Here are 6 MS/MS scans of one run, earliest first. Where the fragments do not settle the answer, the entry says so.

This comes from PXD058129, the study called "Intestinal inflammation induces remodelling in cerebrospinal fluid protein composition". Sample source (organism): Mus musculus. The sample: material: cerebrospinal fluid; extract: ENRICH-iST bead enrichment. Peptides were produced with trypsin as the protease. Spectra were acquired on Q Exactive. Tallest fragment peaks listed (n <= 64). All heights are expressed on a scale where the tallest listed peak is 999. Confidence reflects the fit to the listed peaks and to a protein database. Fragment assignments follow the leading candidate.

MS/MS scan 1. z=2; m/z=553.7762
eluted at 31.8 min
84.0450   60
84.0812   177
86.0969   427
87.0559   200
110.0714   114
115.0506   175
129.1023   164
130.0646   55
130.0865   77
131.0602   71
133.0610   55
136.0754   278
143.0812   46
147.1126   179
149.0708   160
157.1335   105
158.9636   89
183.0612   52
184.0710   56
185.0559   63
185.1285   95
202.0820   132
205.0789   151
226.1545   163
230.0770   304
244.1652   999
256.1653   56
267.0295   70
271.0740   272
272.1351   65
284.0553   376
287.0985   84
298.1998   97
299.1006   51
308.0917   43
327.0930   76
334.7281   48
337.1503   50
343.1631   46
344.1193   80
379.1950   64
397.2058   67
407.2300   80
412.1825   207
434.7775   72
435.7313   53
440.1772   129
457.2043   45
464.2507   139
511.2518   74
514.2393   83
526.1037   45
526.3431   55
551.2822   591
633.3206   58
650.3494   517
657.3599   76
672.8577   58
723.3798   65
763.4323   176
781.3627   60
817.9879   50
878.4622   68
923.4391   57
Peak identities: 147.1126 (y1) | 244.1652 (y2) | 407.2300 (y3) | 464.2507 (y4) | 551.2822 (y5) | 650.3494 (y6) | 763.4323 (y7) | 115.0506 (b2) | 230.0770 (b3) | 344.1193 (b4) | 457.2043 (b5) | 129.1023 (y1-H2O) | 130.0865 (y1-NH3) | 226.1545 (y2-H2O) | 633.3206 (y6-NH3) | 327.0930 (b4-NH3) | 440.1772 (b5-NH3) | 87.0559 (a2) | 202.0820 (a3) | 287.0985 (int(GN(deam)N)) | 343.1631 (int(N(deam)NL)) | 84.0812 (immonium K-NH3) | 86.0969 (immonium L/I) | 136.0754 (immonium Y)
Putative IDs:
* GGN(deam)NLVSGYPK, probability 0.85
* GGNN(deam)LVSGYPK, probability 0.10
Calculated mass: 1105.5404 Da
Explained intensity: 61%
Bonds covered: 9 of 10
Organism: Mus musculus
Order not shown by the fragments: none

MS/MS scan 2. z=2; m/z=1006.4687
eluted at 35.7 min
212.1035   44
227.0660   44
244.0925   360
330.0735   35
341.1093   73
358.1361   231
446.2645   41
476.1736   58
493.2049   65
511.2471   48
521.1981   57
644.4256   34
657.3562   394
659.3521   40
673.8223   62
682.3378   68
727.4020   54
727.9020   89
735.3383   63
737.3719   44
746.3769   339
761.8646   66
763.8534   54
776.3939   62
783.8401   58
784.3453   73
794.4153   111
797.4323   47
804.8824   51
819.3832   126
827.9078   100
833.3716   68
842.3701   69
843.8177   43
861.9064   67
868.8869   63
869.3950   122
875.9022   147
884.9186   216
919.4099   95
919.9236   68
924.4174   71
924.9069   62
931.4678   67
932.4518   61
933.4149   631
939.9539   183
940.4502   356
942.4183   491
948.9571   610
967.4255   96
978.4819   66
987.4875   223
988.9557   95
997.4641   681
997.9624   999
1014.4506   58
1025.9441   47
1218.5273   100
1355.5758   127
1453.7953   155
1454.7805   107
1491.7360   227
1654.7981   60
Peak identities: none made
Putative IDs: no peptide assigned

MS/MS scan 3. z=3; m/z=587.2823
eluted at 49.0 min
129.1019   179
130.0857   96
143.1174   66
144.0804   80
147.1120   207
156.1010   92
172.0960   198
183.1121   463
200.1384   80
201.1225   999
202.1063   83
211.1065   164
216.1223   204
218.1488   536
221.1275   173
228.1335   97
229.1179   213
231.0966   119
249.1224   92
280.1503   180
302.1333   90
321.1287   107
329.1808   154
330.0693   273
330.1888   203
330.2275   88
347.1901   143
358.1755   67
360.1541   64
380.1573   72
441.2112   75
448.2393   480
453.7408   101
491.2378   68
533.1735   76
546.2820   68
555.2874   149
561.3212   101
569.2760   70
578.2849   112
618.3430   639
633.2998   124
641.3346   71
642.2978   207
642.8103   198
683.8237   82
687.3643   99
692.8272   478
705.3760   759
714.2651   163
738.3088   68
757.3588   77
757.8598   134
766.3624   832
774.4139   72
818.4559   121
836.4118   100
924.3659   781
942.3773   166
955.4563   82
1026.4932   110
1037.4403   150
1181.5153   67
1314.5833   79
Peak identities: 147.1120 (y1) | 218.1488 (y2) | 347.1901 (y3) | 448.2393 (y4) | 561.3212 (y5) | 618.3430 (y6) | 705.3760 (y7) | 818.4559 (y8) | 955.4563 (y9) | 1026.4932 (y10) | 642.2978 (y12^2) | 692.8272 (y13^2) | 766.3624 (y14^2) | 229.1179 (b2) | 942.3773 (b8) | 129.1019 (y1-H2O) | 130.0857 (y1-NH3) | 200.1384 (y2-H2O) | 329.1808 (y3-H2O) | 687.3643 (y7-H2O) | 569.2760 (y11-NH3^2) | 633.2998 (y12-H2O^2) | 683.8237 (y13-H2O^2) | 757.3588 (y14-H2O^2) | 211.1065 (b2-H2O) | 358.1755 (b3-H2O) | 924.3659 (b8-H2O) | 1037.4403 (b9-H2O) | 201.1225 (a2) | 221.1275 (int(FT-CO)) | 231.0966 (int(TE)) | 249.1224 (int(FT)) | 302.1333 (int(TEA)) | 757.8598 (y14-H2O^2 M+1)
Putative IDs:
* EVFTEQADLSGITEAK plus a sodium ion in place of a proton (+21.982 Da), site not determined, probability 0.90
Organism: Mus musculus

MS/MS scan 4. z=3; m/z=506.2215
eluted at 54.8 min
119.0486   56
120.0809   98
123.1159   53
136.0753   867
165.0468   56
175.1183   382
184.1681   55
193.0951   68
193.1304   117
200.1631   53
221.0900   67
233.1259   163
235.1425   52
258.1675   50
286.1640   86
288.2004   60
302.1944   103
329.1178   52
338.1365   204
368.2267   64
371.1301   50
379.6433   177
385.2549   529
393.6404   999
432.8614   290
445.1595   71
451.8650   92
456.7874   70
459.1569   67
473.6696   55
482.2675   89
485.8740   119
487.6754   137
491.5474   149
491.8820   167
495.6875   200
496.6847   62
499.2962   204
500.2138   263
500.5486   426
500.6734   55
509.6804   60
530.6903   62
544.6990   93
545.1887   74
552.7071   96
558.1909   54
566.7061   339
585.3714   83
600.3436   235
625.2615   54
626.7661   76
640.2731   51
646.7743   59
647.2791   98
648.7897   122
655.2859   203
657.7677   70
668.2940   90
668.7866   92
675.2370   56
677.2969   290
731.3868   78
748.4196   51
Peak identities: 175.1183 (y1) | 288.2004 (y2) | 385.2549 (y3) | 193.1304 (y3^2) | 499.2962 (y4) | 600.3436 (y5) | 731.3868 (y6) | 648.7897 (y11^2) | 432.8614 (y11^3) | 677.2969 (y12^2) | 451.8650 (y12^3) | 221.0900 (b2) | 368.2267 (y3-NH3) | 482.2675 (y4-NH3) | 640.2731 (y11-NH3^2) | 668.2940 (y12-H2O^2) | 668.7866 (y12-NH3^2) | 193.0951 (a2) | 500.2138 (p-H2O^3) | 500.5486 (p-NH3^3) | 120.0809 (immonium F) | 136.0753 (immonium Y)
Putative IDs:
* YGPFGPEMTNPLR, carrying a calcium ion in place of two protons (+37.947 Da) at an undetermined site, probability 0.90
Organism: Mus musculus

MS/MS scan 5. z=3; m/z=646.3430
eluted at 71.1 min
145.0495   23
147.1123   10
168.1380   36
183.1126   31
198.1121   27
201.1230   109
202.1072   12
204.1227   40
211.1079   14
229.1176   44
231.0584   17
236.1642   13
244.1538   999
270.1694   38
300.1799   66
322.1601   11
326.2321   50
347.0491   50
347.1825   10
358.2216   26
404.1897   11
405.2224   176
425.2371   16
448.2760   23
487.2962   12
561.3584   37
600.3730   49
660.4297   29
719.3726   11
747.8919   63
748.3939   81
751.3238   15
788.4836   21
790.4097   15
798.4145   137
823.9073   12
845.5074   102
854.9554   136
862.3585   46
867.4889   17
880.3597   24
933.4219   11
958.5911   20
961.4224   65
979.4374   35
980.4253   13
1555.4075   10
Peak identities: 147.1123 (y1) | 448.2760 (y4) | 561.3584 (y5) | 660.4297 (y6) | 788.4836 (y7) | 845.5074 (y8) | 958.5911 (y9) | 719.3726 (y13^2) | 747.8919 (y14^2) | 798.4145 (y15^2) | 854.9554 (y16^2) | 229.1176 (b2) | 751.3238 (b7) | 880.3597 (b8) | 979.4374 (b9) | 211.1079 (b2-H2O) | 425.2371 (b4-H2O) | 862.3585 (b8-H2O) | 961.4224 (b9-H2O) | 201.1230 (a2) | 748.3939 (y14^2 M+1)
Putative IDs:
* EVLTGNDEVIGQVLSTLK plus a sodium ion in place of a proton (+21.982 Da), site not determined, probability 0.90
Organism: Mus musculus

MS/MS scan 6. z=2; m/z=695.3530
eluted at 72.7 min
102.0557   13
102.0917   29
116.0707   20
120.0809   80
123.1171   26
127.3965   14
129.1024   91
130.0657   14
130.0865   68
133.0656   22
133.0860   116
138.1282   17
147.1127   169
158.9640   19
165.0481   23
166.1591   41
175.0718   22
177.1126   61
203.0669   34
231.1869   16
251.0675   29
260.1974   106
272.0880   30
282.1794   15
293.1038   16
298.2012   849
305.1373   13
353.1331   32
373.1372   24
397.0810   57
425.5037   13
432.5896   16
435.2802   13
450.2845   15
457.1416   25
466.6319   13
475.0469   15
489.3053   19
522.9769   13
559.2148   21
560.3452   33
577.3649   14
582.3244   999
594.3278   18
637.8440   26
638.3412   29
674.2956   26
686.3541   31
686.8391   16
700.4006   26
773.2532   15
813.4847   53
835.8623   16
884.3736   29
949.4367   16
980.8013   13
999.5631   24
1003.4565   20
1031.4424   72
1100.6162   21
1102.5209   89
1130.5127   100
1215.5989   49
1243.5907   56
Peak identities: none made
Putative IDs: no reliable match